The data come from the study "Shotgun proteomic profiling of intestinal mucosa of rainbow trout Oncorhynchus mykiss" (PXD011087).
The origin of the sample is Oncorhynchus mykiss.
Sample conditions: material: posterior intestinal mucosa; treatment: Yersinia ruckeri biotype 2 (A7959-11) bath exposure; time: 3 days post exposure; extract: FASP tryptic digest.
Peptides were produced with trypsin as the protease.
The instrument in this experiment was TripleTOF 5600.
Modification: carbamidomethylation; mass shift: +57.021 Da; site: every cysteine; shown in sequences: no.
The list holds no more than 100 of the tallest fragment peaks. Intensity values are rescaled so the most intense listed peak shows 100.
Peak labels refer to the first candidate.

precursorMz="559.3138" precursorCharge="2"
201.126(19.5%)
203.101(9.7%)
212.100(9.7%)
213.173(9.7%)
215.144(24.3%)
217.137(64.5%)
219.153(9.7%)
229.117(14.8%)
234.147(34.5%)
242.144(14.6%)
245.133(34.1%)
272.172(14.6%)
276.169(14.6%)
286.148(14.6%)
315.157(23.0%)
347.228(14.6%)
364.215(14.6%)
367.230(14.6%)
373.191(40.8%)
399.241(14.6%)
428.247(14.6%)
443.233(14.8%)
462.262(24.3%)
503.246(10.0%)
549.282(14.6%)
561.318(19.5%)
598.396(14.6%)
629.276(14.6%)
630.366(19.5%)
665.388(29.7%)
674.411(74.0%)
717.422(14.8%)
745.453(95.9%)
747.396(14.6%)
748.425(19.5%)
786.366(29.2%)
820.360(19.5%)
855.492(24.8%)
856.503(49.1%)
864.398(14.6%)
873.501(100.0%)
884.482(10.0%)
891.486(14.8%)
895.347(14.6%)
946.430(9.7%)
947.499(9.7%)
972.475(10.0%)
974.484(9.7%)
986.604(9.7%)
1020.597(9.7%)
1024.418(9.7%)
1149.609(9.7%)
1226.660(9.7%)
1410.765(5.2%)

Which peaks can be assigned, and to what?
234.147 = y2+ +SK; 347.228 = y3+ +I; 462.262 = y4+ +D; 561.318 = y5+ +V; 674.411 = y6+ +L; 745.453 = y7+ +A; 873.501 = y8+ +Q; 986.604 = y9+ +L; 245.133 = b2+ +ML; 373.191 = b3+ +Q; 884.482 = b8+; 364.215 = y7-H2O++; 855.492 = y8-H2O+; 428.247 = y8-H2O++; 217.137 = a2+; 856.503 = a8+; 201.126 = internal-IS

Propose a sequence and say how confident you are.
MLQALVDISK
How sure: 0.90

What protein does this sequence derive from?
Vitellogenin domain-containing protein (GSONMT00070604001, A0A060WA84), residues 408 to 417 (not unique: other genes encoding it, 3).

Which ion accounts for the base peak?
The m/z 873.501 peak is y8+, meaning the last 8 residues (QALVDISK), charge 1+.